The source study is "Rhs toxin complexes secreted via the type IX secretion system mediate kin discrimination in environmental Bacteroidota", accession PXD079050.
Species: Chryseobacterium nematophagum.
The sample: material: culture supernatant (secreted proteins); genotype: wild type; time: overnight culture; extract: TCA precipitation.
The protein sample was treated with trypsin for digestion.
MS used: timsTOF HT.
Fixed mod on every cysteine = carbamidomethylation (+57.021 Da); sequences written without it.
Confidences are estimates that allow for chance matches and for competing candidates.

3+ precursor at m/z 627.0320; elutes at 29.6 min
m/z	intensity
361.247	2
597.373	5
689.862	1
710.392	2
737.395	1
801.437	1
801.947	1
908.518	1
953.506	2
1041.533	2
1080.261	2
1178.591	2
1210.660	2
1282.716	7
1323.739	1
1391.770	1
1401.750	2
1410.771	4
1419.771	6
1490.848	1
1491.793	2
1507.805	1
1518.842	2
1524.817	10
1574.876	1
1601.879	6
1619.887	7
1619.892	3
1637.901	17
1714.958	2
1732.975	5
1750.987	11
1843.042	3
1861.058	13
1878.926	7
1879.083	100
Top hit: KLLNSITRPGSDHVTLK
Estimated probability: 0.99
Mods: none
Chemical formula: C82H143N25O25
Bonds covered: 12 of 16
Specificity: one end was not made by the enzyme
Peak annotations: 361.247 -> y3, 597.373 -> y5, 710.392 -> b13²⁺, 801.437 -> b15-H2O²⁺, 953.506 -> y9, 1210.660 -> y11, 1282.716 -> b12, 1323.739 -> y12, 1391.770 -> a13, 1410.771 -> y13, 1419.771 -> b13, 1490.848 -> a14, 1518.842 -> b14, 1524.817 -> y14, 1601.879 -> b15-H2O, 1619.887 -> b15, 1637.901 -> y15, 1714.958 -> b16-H2O, 1732.975 -> b16, 1750.987 -> y16, 1879.083 -> parent